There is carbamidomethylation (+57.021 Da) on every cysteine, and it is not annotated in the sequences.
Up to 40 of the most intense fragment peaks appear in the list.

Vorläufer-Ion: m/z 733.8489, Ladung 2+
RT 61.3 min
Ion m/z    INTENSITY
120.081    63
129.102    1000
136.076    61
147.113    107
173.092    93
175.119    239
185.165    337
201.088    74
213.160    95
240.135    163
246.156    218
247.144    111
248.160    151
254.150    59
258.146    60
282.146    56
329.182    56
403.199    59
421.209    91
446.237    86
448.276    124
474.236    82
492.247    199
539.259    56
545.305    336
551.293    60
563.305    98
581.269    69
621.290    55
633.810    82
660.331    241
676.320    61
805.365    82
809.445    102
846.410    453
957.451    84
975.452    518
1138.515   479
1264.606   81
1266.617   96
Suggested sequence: AEKYEWDVAEAR
How sure: almost certain
Mods: none
Elemental formula: C65H95N17O22
Monoisotopic mass: 1465.6838 Da
Bond coverage: 9 of 11
Organism: Homo sapiens
Measured neutral mass: 1465.683 Da
Residues whose order the peaks leave open: A1-E2, A9-E10
Peak labels: y(1) +R (175.119); y(2) +A (246.156); y(4) +AE (446.237); y(5) +V (545.305); y(6) +D (660.331); y(7) +W (846.410); y(8) +E (975.452); y(9) +Y (1138.515); y(10) +K (1266.617); y(10)(2+) (633.810); b(2) +AE (201.088); b(3) +K (329.182); b(4) +Y (492.247); b(5) +E (621.290); y(8)-18 (957.451); b(4)-18 (474.236); a(2) (173.092); int EK-18 (240.135); int EK (258.146); int EKY-18 (403.199); int EKY (421.209); imm Y (136.076)

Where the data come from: Taxon: Homo sapiens. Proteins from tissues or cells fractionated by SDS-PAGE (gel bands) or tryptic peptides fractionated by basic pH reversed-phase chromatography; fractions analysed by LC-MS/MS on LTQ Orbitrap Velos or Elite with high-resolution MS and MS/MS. Fragmentation = HCD.